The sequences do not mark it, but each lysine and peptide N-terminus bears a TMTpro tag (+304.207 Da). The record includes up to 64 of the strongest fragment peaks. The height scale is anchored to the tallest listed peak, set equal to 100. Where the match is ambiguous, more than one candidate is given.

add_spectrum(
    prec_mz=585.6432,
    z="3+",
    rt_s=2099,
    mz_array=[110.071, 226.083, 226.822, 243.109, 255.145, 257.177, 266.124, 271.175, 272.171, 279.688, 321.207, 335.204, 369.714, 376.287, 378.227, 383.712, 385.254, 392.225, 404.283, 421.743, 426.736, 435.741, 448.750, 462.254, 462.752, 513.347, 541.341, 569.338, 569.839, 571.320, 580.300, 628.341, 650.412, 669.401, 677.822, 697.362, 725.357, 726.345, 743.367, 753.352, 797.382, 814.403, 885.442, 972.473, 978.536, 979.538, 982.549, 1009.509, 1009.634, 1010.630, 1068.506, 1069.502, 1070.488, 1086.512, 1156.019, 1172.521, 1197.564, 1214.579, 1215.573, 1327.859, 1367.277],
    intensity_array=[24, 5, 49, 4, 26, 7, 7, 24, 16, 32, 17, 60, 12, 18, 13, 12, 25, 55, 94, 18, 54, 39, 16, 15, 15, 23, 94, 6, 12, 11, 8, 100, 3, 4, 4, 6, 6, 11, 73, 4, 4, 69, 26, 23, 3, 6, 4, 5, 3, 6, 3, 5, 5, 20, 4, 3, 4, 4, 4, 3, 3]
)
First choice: VHQNSAAN(+0.98)GGELPR (prob. 99%)
Formula: C67[13C]7H120N22[15N]2O25; Precursor error: +2.6 ppm; Explained intensity: 78%; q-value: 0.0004; Protein match: Malate dehydrogenase (mdh, Q6MM15); Residues: 327-340; Precursor neutral mass: 1753.908 Da; Order taken from the database: G10-E11, P13-R14
Ion assignments:
y6: 628.34
b1: 404.28
b2: 541.34
y7: 743.37
y8: 814.40
b3++: 335.20
b4++: 392.23
b5-H2O++: 426.74
b5++: 435.74
y9: 885.44
y2-NH3: 255.15
y3: 385.25
Imm-H: 110.07
b2++: 271.18
a2: 513.35
y10: 972.47
y11: 1086.51
a1: 376.29
y2: 272.17
b6-H2O++ isotope: 462.75
b6-H2O++: 462.25
b4-NH3++: 383.71
y5: 571.32
y7-NH3: 726.35
int(HQ): 266.12
y7-H2O: 725.36
b3: 669.40
y8-NH3: 797.38
y12 isotope: 1215.57
y12: 1214.58
int(QN): 243.11
y11-H2O: 1068.51

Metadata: Digestion enzyme: trypsin. These spectra were measured on Orbitrap Fusion Lumos.